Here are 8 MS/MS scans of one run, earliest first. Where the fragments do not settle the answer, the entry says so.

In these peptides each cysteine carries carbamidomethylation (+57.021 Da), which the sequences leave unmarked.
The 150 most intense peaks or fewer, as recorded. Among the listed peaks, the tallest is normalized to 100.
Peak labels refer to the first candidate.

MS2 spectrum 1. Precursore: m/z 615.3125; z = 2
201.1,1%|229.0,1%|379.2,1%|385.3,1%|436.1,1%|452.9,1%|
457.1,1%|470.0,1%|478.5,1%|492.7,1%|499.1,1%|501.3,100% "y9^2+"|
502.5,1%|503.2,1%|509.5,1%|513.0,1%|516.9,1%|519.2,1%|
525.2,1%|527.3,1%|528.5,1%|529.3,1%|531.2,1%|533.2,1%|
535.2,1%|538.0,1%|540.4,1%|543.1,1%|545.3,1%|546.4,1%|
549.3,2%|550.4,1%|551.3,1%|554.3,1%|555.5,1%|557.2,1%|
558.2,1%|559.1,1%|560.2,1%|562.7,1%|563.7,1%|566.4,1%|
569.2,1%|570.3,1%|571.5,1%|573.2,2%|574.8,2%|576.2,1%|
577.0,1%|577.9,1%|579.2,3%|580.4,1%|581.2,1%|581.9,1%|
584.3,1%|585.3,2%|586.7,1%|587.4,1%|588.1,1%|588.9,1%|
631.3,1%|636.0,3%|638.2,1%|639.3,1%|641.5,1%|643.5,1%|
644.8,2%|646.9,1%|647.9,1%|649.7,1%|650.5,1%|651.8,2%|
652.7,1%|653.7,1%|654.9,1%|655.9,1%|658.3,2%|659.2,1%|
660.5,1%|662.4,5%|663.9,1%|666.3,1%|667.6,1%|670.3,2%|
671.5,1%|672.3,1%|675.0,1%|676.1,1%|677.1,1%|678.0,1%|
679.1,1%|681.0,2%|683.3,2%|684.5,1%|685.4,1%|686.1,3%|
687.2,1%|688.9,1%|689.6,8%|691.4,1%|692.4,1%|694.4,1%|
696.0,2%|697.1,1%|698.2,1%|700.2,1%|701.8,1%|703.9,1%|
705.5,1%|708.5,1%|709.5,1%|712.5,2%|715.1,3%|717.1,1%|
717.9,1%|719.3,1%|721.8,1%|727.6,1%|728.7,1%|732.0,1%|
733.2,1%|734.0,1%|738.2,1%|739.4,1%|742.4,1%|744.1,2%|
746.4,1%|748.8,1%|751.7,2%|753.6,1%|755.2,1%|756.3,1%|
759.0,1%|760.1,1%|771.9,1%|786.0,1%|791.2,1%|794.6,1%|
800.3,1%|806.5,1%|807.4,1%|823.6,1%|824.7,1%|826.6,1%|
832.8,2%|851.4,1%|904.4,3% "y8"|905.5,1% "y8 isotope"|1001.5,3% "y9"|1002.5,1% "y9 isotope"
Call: DLPPEEAVGFR, 65% / LDPEIIREMN, 10% / something unlisted, 25%
Observed mass: 1228.610 Da

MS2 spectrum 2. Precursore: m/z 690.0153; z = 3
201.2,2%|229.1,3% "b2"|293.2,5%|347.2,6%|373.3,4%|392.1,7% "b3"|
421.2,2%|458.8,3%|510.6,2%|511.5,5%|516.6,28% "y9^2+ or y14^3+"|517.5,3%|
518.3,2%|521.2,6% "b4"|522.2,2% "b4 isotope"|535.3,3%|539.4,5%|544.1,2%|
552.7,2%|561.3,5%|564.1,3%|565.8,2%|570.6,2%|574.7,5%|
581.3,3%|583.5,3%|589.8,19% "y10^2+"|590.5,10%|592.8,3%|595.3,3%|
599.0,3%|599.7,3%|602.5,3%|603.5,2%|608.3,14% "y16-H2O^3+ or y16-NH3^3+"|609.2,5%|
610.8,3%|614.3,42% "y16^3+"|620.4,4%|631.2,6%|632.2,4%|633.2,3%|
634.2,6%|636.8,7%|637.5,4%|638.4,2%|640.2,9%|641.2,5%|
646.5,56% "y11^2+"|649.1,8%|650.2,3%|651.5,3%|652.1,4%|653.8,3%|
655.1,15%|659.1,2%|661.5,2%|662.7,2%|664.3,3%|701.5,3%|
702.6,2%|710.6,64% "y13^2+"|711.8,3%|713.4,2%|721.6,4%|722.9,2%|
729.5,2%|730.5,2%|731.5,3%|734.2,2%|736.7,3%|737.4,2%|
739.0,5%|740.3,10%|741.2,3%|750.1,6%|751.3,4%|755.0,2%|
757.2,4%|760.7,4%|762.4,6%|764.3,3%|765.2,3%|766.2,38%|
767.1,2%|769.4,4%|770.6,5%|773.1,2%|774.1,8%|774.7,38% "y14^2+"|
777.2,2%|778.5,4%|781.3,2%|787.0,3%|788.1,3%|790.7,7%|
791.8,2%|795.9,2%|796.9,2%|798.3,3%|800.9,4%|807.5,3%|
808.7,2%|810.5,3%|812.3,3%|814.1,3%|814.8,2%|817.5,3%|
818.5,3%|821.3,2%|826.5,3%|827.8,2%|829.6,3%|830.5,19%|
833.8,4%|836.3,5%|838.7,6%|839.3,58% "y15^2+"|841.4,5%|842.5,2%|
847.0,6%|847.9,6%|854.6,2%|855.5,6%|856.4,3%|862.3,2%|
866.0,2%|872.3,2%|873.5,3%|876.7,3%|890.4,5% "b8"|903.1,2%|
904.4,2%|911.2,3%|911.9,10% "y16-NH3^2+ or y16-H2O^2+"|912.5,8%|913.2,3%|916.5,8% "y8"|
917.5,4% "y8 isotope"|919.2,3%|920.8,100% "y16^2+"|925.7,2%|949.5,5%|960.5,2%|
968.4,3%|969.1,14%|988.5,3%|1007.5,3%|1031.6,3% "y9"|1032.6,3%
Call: DLYEQGALFN[Deamidated]GQDVTKIR, 95%
Precursor mass error: -1.6 ppm | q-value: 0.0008 | Observed mass: 2067.024 Da

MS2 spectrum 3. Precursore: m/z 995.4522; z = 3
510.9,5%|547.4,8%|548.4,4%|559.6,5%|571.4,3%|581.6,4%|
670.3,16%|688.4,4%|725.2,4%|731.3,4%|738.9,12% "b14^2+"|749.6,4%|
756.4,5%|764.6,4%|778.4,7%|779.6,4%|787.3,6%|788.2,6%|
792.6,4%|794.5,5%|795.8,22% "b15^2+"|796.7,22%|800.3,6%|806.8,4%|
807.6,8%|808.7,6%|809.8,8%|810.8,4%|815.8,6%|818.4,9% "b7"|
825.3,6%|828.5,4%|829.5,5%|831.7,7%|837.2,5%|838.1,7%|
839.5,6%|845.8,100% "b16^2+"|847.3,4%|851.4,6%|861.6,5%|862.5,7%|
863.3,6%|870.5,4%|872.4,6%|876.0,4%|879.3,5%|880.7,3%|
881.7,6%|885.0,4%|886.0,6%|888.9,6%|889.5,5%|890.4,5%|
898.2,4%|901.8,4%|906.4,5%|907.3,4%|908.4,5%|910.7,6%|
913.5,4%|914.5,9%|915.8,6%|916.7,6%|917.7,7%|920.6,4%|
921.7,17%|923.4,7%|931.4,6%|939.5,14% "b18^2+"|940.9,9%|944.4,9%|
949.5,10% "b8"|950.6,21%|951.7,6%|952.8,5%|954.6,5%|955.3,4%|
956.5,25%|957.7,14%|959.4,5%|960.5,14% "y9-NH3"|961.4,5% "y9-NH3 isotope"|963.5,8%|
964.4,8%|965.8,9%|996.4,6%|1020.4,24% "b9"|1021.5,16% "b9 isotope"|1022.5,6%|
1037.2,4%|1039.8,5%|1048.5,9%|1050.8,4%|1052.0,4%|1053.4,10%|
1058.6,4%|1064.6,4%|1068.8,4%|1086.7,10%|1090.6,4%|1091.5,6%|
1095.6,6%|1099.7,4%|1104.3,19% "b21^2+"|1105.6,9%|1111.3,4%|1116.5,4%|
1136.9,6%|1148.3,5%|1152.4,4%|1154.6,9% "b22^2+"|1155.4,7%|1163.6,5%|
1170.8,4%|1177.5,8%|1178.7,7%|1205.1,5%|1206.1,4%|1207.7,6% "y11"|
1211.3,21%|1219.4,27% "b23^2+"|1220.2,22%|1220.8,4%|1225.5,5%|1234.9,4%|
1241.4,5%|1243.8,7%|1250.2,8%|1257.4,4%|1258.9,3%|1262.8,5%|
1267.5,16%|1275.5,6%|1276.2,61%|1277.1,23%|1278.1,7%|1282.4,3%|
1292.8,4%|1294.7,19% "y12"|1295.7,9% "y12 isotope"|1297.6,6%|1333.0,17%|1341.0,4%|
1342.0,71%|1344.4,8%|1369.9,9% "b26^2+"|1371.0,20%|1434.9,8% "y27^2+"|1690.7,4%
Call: DSLHEHVMAPSSANNVSTEEATELMGQV selected as M+1, 95%
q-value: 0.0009 | Observed mass: 2983.335 Da (M+1 peak)

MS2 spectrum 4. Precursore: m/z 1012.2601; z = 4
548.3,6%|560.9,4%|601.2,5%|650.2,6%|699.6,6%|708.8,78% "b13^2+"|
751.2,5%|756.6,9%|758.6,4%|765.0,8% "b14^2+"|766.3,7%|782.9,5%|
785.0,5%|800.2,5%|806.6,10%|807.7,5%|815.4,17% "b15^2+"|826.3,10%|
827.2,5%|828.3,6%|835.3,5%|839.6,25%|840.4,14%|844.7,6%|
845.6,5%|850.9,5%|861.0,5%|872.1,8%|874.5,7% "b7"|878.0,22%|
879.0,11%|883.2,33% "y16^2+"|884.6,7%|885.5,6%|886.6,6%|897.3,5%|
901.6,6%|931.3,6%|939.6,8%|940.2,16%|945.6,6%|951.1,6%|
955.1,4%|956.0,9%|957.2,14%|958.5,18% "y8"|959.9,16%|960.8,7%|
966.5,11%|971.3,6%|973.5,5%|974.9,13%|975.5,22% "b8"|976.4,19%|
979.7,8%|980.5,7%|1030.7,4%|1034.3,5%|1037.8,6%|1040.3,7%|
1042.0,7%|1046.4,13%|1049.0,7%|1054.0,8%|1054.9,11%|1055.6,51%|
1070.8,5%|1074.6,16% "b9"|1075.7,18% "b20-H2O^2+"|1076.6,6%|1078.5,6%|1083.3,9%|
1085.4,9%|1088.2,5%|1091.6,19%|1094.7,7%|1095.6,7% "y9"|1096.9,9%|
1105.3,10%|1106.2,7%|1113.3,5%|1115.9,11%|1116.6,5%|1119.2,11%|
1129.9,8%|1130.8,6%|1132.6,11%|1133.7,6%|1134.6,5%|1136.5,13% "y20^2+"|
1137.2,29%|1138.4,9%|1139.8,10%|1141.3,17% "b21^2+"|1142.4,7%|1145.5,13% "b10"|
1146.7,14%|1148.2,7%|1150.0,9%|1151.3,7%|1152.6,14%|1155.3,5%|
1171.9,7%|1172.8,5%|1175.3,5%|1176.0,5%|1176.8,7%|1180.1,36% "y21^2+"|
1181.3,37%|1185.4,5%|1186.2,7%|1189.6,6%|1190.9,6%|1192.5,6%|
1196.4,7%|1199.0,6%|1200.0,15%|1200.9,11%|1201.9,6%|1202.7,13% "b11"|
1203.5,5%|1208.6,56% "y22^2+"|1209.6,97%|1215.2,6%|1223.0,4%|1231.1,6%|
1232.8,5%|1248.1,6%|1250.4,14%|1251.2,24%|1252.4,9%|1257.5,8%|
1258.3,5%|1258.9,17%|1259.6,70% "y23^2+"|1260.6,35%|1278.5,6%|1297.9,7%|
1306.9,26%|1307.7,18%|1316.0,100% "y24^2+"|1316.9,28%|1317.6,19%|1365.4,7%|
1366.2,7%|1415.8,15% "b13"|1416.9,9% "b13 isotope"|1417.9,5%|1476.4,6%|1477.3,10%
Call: DVEVFRQTVAGNVLTGSYCALSNQGALVHPRTSIQEQ selected as M+1, 90%
Observed mass: 4045.011 Da (M+1 peak)

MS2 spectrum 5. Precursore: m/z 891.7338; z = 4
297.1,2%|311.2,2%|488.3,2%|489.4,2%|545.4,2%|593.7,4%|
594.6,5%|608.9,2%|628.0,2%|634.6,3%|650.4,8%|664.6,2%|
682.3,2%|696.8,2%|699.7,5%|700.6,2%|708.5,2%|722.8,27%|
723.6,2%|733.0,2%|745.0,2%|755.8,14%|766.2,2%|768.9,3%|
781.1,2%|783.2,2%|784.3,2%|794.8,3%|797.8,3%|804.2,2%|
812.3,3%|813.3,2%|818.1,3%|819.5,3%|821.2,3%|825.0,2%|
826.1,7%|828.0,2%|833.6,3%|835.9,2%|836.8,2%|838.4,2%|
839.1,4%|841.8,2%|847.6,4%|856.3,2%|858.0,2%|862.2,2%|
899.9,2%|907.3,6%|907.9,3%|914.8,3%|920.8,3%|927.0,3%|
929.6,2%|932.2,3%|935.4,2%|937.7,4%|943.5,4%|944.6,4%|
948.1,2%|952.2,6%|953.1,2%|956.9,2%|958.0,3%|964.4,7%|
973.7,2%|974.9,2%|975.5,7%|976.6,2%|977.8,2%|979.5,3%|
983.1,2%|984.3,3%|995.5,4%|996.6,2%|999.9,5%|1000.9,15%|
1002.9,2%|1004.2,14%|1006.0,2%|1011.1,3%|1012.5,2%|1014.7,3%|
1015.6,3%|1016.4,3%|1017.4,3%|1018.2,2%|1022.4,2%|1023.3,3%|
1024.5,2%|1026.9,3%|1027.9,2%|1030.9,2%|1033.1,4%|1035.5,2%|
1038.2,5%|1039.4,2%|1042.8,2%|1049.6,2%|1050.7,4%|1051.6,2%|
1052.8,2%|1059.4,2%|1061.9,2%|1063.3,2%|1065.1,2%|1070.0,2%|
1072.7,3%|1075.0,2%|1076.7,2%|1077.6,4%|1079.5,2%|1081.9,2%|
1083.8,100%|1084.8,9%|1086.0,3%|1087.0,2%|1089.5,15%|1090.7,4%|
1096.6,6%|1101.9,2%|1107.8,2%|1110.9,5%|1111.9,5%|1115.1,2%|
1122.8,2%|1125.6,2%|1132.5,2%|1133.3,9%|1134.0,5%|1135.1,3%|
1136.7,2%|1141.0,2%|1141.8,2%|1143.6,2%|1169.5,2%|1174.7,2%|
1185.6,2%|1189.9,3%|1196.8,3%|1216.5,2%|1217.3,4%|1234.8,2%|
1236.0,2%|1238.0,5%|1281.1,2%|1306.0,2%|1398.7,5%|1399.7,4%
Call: none found
Observed mass: 3562.906 Da

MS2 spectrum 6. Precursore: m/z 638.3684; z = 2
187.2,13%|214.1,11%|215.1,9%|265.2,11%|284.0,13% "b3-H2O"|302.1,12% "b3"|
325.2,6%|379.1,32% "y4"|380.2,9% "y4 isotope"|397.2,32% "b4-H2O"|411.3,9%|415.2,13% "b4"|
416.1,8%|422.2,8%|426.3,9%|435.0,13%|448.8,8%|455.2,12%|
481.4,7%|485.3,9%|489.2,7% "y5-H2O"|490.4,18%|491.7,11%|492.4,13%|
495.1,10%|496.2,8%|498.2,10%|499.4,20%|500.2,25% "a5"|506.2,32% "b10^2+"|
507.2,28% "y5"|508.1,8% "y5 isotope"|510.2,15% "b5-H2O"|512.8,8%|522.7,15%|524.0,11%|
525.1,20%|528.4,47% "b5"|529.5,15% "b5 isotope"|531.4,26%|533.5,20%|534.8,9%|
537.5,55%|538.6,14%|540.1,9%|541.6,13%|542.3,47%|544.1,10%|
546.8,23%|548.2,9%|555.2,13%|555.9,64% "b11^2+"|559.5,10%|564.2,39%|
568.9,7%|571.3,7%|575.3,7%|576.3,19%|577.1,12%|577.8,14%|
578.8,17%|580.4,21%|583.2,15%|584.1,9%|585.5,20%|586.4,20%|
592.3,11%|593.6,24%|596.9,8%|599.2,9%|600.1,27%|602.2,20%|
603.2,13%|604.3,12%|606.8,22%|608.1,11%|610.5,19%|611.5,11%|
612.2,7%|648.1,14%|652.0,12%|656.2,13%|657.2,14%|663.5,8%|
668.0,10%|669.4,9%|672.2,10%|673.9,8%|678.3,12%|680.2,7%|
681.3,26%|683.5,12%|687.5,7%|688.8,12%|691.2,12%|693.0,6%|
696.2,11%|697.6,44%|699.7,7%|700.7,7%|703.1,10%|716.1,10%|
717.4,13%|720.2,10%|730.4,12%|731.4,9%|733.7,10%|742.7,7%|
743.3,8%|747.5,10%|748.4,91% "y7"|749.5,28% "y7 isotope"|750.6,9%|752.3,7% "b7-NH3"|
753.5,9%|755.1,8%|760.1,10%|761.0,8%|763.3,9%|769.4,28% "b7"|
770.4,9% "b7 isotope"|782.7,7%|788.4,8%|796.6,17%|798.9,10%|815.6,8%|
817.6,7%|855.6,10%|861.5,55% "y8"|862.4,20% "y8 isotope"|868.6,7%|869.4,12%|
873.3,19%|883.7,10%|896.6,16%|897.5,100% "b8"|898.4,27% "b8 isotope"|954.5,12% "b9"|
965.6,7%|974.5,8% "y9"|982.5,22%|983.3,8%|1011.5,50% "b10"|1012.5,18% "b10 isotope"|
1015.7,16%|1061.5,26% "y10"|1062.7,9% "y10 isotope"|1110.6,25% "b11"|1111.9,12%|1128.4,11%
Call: DVSLLKIQGGVF, 99%
Precursor mass error: -0.9 ppm | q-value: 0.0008 | Observed mass: 1274.722 Da

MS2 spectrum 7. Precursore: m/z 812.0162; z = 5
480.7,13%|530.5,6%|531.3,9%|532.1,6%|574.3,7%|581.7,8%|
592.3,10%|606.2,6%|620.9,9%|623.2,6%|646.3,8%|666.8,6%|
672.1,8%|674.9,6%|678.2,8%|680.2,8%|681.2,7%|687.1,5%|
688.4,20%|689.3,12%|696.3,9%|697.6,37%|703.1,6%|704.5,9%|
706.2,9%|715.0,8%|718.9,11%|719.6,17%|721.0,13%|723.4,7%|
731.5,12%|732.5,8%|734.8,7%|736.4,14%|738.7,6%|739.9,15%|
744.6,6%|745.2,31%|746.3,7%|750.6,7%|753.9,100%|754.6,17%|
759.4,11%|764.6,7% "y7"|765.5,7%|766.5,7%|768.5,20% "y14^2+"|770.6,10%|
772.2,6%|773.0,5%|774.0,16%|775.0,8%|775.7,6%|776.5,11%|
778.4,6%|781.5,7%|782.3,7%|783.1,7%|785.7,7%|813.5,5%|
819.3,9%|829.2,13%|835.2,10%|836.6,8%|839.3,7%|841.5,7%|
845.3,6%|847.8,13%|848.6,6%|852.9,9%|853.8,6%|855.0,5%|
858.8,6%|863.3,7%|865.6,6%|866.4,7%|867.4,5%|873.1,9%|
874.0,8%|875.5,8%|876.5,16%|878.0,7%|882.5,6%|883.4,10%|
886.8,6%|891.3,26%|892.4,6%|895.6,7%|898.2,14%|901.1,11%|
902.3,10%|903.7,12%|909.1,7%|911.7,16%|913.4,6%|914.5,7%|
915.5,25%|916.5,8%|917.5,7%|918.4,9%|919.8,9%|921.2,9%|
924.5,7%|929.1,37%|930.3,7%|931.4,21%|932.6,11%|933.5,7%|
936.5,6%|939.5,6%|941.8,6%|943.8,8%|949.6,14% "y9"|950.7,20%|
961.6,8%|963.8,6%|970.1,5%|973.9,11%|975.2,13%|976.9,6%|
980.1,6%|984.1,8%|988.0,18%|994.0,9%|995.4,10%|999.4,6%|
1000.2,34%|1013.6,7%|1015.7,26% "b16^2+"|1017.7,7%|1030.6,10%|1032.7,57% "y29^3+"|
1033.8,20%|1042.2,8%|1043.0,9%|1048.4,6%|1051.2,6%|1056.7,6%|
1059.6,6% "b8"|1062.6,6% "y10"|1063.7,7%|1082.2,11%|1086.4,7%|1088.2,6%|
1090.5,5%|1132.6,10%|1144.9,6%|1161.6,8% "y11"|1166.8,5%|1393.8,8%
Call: DYLRQHFVSCRPWNLGSGTGSTVFQVLNAFSKAVGR selected as M+1, 90%
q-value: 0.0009 | Observed mass: 4055.045 Da (M+1 peak)

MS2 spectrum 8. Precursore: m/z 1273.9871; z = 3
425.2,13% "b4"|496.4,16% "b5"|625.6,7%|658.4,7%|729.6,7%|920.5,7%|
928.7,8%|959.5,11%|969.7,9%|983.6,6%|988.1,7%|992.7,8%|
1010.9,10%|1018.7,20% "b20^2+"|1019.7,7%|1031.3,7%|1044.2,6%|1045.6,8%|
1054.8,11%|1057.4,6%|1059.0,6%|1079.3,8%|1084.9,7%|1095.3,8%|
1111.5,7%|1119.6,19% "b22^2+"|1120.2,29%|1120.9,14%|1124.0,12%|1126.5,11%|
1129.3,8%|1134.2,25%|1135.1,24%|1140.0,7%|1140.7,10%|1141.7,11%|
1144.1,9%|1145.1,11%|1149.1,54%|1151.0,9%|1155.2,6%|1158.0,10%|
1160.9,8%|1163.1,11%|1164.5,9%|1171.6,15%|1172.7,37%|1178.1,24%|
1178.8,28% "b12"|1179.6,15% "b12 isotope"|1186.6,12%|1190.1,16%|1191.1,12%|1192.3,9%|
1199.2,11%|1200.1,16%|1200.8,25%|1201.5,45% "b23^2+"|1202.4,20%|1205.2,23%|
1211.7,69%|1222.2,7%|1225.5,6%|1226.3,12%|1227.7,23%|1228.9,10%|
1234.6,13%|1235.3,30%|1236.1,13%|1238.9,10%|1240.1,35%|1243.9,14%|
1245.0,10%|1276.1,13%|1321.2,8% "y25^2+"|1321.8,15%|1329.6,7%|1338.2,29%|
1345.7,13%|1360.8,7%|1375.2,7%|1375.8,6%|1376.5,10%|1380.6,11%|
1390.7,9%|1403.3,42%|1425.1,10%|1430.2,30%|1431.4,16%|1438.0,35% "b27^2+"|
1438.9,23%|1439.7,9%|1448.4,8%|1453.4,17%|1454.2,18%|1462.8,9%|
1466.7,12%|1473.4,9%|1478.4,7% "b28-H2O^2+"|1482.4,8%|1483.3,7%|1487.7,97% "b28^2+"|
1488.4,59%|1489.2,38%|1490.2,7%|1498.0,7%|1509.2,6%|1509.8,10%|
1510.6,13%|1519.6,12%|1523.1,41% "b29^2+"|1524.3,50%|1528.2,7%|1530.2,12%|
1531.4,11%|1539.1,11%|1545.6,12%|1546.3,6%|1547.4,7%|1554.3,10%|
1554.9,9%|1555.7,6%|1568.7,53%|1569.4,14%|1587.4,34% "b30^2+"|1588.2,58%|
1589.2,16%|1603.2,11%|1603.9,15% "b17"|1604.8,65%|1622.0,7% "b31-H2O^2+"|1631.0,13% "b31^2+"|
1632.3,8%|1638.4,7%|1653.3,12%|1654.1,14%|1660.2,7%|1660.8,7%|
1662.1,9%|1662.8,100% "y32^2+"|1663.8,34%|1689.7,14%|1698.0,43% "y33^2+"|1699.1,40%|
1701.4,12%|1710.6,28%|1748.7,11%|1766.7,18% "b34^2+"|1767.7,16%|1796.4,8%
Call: DPIVAPATGTRVPGGLTFREAMYICEAVAESGTLVAV selected as M+1, 90%
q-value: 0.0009 | Observed mass: 3818.939 Da (M+1 peak)

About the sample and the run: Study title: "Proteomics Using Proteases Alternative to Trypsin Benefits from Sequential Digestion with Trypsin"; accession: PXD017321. Organism: Schizosaccharomyces pombe OY26. Cells lysed in RIPA with protease inhibitors, short in-gel run on 4-12% Bis-Tris gel, reduction/alkylation, in-gel digestion (AspN or GluC, 16 h), C18 StageTip desalting; nanoLC C18 110 min gradient, Orbitrap Elite, top-20 CID in ion trap. Digestion: Asp-N. Tandem mass spectra were obtained on LTQ Orbitrap Elite by means of CID fragmentation. Fragment tolerance: 0.5 m/z.